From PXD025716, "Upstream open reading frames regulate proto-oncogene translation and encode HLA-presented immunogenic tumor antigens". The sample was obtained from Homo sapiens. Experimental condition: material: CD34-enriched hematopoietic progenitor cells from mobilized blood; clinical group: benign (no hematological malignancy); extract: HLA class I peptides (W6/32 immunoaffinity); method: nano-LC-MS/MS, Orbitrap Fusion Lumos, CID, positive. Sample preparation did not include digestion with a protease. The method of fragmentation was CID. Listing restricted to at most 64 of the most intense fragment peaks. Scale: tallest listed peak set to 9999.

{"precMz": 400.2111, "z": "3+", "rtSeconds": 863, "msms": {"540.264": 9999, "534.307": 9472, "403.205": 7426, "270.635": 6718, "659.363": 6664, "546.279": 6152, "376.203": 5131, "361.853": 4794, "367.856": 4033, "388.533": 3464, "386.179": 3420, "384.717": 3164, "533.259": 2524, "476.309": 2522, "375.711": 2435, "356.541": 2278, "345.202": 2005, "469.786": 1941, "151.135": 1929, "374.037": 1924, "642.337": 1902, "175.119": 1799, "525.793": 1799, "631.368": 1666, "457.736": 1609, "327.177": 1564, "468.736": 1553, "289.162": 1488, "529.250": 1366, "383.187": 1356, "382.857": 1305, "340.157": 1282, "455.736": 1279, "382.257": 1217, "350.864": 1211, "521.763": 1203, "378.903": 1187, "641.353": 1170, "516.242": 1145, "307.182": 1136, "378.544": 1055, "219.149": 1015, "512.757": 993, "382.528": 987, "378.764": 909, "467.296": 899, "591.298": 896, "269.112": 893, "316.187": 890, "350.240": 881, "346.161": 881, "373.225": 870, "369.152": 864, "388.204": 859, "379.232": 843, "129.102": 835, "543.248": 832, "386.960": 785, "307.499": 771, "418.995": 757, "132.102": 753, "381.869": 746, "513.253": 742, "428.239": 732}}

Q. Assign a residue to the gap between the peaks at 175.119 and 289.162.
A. Between the peaks lies a gap of 114.043, matching asparagine (N), for which the residue mass is 114.043.

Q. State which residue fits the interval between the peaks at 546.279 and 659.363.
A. Here the gap is 113.084, a match for leucine or isoleucine (L/I) with its residue mass of 113.084.

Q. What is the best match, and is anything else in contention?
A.
1) QRFNIHNNR (very strong)

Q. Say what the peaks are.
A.
175.12  y1
270.64  y4(2+)
289.16  y2
327.18  y5(2+)
386.18  y3-NH3
403.21  y3
455.74  b7(2+)
457.74  y7(2+)
512.76  b8(2+)
529.25  b4-NH3
540.26  y4
546.28  b4
631.37  a5
641.35  b5-H2O
642.34  b5-NH3
659.36  b5

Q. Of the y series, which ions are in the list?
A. y1, y2, y3, y4, y5 and y7.

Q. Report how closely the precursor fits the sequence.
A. From the calculated m/z, 400.2111, an error of -0.1 ppm follows.